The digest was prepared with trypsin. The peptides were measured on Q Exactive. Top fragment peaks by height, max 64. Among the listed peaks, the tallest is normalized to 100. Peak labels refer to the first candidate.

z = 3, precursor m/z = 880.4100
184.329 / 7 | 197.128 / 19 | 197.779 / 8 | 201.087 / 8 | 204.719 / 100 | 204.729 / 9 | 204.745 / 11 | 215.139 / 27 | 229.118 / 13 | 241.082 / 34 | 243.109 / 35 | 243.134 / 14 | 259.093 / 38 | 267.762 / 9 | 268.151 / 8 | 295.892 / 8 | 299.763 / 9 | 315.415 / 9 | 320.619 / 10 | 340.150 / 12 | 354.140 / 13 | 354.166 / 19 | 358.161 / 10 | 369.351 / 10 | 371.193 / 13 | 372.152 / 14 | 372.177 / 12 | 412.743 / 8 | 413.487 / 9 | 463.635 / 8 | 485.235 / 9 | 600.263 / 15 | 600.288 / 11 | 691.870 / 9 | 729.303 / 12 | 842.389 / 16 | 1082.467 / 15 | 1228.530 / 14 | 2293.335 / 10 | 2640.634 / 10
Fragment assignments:
243.109 → y2 +SH
372.152 → y3 +E
485.235 → y4 +L
600.263 → y5 +D
729.303 → y6 +E
842.389 → y7 +L
1228.530 → y10 +EQE
243.134 → b2 +EI
372.177 → b3 +E
600.288 → b5 +EV
354.140 → y3-H2O
1082.467 → y9-NH3
354.166 → b3-H2O
215.139 → a2
340.150 → EEV-H2O internal
358.161 → EEV internal
371.193 → LQE internal
Assignment: EIEEVEAQLQELEQELEDLESH
Assignment confidence: 90%
Also possible: nothing close
Modifications: none | Chemical formula: C111H175N27O47 | Calculated monoisotopic mass: 2638.2134 Da | Bonds covered: 10 of 21 | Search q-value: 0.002 | Measured neutral mass: 2638.208 Da | Termini: one end was not made by the enzyme